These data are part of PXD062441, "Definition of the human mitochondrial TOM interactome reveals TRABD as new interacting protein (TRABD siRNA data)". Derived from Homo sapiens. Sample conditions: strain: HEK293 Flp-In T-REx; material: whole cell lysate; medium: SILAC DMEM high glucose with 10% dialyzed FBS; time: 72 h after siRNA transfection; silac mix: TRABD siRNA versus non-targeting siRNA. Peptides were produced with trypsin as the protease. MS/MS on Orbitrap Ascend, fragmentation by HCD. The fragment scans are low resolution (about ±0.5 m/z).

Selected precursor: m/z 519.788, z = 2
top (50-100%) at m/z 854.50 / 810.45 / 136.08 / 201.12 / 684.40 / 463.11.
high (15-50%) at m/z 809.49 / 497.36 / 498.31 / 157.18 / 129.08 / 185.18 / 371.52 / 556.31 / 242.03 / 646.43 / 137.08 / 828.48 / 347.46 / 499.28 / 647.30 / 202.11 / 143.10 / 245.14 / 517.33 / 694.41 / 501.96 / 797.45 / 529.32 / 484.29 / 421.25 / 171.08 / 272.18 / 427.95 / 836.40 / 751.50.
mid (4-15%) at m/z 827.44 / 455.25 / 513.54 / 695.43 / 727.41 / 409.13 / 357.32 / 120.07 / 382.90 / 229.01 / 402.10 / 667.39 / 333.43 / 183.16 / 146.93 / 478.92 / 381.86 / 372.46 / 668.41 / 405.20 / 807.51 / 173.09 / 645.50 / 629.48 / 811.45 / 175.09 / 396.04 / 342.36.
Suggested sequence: ALGLQFHSR(+10.01) (prob. 99%)
Intensity explained: 25%; Species: Homo sapiens; Precursor neutral mass: 1037.561 Da; Order not shown by the fragments: S8-R9
Marked peaks: 272.18 (y(2)), 409.13 (y(3)), 556.31 (y(4)), 684.40 (y(5)), 797.45 (y(6)), 854.50 (y(7)), 484.29 (y(8)^2), 667.39 (y(5)-NH3), 157.18 (a(2)), 185.18 (y(1) or b(2)), 427.95 (y(7)^2 or b(8)^2), 836.40 (b(8)-H2O or y(7)-H2O), 120.07 (imm F)